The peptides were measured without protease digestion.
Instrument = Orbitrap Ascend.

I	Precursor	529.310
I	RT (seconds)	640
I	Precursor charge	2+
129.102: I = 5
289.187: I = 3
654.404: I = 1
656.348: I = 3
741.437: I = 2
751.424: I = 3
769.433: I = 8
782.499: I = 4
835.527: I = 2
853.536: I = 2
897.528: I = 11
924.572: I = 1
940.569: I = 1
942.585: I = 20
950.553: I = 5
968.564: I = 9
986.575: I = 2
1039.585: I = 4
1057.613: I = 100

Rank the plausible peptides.
DQRQKIKAA
Confidence: 0.99

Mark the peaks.
289.187 y_3, 942.585 y_8, 656.348 b_5, 769.433 b_6, 897.528 b_7, 968.564 b_8, 751.424 b_6-18, 950.553 b_8-18, 741.437 a_6, 940.569 a_8, 1057.613 precursor

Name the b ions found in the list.
b5, b6, b7 and b8.

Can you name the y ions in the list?
y3 and y8.

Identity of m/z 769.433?
m/z 769.433 is b_6: the first 6 residues (DQRQKI), charge 1+.

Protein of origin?
Annexin A7 (ANXA7, P20073), residues 218 to 226.